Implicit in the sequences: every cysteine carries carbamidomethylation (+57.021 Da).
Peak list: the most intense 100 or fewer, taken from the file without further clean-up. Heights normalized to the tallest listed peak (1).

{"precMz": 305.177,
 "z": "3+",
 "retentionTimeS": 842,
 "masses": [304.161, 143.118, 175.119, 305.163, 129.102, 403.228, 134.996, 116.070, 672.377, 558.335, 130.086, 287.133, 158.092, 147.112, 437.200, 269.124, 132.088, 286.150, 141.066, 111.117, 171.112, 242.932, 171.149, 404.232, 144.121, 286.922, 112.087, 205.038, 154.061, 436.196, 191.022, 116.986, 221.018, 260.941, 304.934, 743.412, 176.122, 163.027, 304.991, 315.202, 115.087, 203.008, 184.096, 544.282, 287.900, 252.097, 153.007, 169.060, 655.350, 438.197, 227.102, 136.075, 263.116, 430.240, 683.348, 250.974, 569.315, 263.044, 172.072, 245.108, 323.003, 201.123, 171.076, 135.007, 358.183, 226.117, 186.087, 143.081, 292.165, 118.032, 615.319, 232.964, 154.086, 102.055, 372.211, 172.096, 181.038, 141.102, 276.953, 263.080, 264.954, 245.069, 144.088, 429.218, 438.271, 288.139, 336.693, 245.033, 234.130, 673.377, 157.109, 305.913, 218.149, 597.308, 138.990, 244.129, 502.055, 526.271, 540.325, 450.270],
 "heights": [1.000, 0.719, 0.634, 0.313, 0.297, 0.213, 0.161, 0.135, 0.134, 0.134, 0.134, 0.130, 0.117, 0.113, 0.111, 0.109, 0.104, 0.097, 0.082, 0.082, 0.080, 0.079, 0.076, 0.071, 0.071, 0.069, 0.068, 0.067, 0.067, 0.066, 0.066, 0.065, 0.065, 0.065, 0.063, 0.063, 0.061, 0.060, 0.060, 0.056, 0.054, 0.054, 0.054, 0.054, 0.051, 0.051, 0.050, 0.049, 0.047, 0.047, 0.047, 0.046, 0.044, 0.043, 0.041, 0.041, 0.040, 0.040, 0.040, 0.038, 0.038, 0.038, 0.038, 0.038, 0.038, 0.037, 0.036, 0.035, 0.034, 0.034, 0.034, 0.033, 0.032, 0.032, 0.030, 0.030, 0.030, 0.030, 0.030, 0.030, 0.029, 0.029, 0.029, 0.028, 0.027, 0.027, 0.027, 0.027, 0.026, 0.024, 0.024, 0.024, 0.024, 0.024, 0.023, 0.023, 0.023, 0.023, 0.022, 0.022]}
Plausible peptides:
  AVANSRPAK - confident
Calculated monoisotopic mass: 912.5141 Da
Intensity explained: 26%
Source protein: Vinculin (VCL, P18206)
Protein positions: 480-488
Precursor neutral mass: 912.509 Da
Matched peaks:
- imm(R-NH3), 112.087
- y(1)-H2O, 129.102
- y(1)-NH3, 130.086
- a(2), 143.118
- a(2) 13C, 144.121
- y(1), 147.112
- b(2), 171.112
- y(2)-NH3, 201.123
- y(2), 218.149
- y(3), 315.202
- y(6)++, 336.693
- NSR internal, 358.183
- y(7)++, 372.211
- ANSR internal, 429.218
- y(5)-H2O, 540.325
- y(5), 558.335
- y(6)-NH3, 655.350
- y(6), 672.377
- y(6) 13C, 673.377
- y(7), 743.412

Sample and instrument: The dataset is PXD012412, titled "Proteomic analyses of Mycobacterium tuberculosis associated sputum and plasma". The study covers Mycobacterium tuberculosis and Homo sapiens. Proteins were digested with trypsin. Spectra from Q Exactive, fragmentation method HCD.